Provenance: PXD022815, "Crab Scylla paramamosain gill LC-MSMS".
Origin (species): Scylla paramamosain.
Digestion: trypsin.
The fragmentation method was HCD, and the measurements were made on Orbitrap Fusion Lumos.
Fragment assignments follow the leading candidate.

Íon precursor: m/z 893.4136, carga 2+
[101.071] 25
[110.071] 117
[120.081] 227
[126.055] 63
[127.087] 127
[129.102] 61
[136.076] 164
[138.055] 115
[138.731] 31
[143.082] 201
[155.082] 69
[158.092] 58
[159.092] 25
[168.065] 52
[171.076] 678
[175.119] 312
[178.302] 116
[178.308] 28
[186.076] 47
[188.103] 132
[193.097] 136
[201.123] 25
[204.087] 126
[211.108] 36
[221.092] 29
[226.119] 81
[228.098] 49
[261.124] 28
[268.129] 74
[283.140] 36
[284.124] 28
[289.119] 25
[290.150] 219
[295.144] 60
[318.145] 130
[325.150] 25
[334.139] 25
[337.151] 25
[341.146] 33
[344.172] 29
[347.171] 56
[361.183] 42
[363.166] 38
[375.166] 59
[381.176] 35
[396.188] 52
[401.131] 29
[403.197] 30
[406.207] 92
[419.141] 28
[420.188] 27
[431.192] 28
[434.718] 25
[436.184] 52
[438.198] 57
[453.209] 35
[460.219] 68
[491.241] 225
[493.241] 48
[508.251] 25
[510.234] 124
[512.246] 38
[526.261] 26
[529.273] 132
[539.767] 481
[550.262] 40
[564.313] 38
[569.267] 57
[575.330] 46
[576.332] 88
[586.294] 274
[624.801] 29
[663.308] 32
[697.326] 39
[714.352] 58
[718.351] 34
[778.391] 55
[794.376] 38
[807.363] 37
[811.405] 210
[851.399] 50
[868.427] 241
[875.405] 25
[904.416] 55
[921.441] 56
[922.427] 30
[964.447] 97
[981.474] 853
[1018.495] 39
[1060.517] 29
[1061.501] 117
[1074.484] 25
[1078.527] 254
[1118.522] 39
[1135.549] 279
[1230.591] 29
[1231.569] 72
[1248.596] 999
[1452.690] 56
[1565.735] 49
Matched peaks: y1 +R at 175.12; y3 +GE at 361.18; y5 +PA at 529.27; y6 +G at 586.29; y7 +Q at 714.35; y8 +P at 811.41; y9 +G at 868.43; y9++ at 434.72; y10 +P(ox) at 981.47; y10++ at 491.24; y11 +P at 1078.53; y11++ at 539.77; y12 +G at 1135.55; y13 +P(ox) at 1248.60; y13++ at 624.80; y15 +GF at 1452.69; y16 +P(ox) at 1565.74; b2 +GY at 221.09; b3 +P(ox) at 334.14; y1-NH3 at 158.09; y5-NH3 at 512.25; y6-NH3 at 569.27; y7-NH3 at 697.33; y8-NH3 at 794.38; y9-NH3 at 851.40; y10-NH3 at 964.45; y11-H2O at 1060.52; y11-NH3 at 1061.50; y12-NH3 at 1118.52; y13-H2O at 1230.59; y13-NH3 at 1231.57; a2 at 193.10; internal GP-CO at 127.09; internal P(ox)G-CO at 143.08; internal GP at 155.08; internal P(ox)G at 171.08; internal PP(ox) at 211.11; internal PQ at 226.12; internal FP(ox) at 261.12; internal P(ox)GP at 268.13; internal GPQ at 283.14; internal P(ox)GF at 318.15; internal GPP(ox)G at 325.15; internal GFP(ox)G at 375.17; internal P(ox)GPP(ox) at 381.18; internal P(ox)GPQ at 396.19; internal P(ox)GFP(ox) at 431.19; internal P(ox)GPP(ox)G at 438.20; internal P(ox)GPQG at 453.21; internal PP(ox)GPQ at 493.24; internal PQGPAG at 508.25; internal PP(ox)GPQG at 550.26; imm(Q) at 101.07; imm(F) at 120.08; imm(Y) at 136.08
Proposed peptide: GYP(ox)GFP(ox)GPP(ox)GPQGPAGER, probability 0.70
Measured neutral mass: 1784.813 Da